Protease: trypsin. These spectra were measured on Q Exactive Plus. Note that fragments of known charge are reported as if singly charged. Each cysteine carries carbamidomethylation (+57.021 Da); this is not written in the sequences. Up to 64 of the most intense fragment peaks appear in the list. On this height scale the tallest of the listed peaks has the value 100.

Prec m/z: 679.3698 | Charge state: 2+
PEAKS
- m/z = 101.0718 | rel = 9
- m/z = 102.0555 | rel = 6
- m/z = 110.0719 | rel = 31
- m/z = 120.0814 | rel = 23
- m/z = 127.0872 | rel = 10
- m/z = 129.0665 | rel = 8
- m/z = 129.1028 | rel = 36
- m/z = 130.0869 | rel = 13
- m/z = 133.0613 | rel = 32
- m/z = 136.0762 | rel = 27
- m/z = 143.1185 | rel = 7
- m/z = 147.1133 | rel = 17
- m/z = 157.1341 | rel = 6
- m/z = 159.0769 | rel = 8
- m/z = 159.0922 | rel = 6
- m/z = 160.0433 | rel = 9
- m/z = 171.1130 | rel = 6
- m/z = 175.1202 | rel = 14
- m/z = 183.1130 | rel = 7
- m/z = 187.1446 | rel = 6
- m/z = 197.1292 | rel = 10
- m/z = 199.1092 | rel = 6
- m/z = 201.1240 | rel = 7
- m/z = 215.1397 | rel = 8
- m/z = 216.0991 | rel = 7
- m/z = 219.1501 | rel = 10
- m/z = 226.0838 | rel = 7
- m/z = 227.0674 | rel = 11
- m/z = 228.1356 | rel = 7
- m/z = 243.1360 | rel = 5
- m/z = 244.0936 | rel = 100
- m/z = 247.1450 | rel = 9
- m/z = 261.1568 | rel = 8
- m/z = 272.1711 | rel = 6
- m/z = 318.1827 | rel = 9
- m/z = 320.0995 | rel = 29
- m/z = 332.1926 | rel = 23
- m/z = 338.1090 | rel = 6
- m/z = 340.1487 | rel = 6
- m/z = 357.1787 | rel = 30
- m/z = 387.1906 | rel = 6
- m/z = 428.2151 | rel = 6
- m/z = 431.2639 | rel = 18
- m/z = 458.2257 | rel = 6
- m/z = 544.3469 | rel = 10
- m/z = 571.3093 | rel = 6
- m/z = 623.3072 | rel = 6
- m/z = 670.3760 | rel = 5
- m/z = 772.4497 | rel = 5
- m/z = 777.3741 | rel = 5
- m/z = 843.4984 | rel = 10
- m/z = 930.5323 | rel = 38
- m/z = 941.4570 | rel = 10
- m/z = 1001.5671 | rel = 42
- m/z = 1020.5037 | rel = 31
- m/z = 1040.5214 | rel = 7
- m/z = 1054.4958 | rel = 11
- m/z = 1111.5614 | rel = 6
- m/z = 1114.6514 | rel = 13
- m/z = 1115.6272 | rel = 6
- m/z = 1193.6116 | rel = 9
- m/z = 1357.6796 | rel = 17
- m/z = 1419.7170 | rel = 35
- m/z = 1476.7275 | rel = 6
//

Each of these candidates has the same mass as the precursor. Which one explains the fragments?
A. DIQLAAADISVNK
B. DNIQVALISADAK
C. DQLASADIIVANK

Best fit: C
Count the b and y ions that match: 4 for A, 1 for B and 12 for C.

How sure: confident
Fragment annotation: 244.09 = b2 | 1001.57 = y10 | 930.53 = y9 | 129.10 = y1-H2O | 357.18 = b3 | 332.19 = y3 | 431.26 = y4 | 147.11 = y1 | 1114.65 = y11 | 130.09 = y1-NH3 | 227.07 = b2-NH3 | 843.50 = y8 | 544.35 = y5 | 1193.61 = b12-H2O | 101.07 = Imm-Q | 159.08 = internal-AS | 261.16 = y2 | 216.10 = a2 | 226.08 = b2-H2O | 143.12 = internal-VA-CO | 387.19 = internal-SADI | 340.15 = b3-NH3 | 171.11 = internal-VA | 428.22 = b4